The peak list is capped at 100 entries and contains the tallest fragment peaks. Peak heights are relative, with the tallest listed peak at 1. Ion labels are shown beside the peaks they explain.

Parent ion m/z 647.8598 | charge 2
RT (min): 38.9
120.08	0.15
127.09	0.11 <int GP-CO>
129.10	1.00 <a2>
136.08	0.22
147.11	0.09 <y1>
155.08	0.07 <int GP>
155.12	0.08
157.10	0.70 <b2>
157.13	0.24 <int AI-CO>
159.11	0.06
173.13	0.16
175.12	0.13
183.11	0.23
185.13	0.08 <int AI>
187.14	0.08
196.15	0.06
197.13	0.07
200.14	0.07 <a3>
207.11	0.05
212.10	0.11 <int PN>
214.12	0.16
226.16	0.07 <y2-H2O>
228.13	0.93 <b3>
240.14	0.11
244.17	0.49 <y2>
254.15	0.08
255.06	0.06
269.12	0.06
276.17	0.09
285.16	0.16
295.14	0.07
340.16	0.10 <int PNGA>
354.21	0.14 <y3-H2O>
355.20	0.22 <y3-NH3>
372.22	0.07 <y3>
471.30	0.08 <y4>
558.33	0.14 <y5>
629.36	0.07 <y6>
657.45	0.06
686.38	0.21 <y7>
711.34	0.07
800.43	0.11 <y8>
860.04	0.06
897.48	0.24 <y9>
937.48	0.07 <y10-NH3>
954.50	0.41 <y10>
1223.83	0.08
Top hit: GVAIGPNGASVQPK
Posterior probability: 99%
Other candidates: none close
Mods: none | Share of listed intensity explained: 71% | Bond coverage: 12 of 13 | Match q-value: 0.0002 | Residues whose order the peaks leave open: G1-V2

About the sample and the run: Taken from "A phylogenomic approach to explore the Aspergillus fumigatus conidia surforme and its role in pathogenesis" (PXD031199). Digestion: trypsin. Source instrument: Q Exactive HF.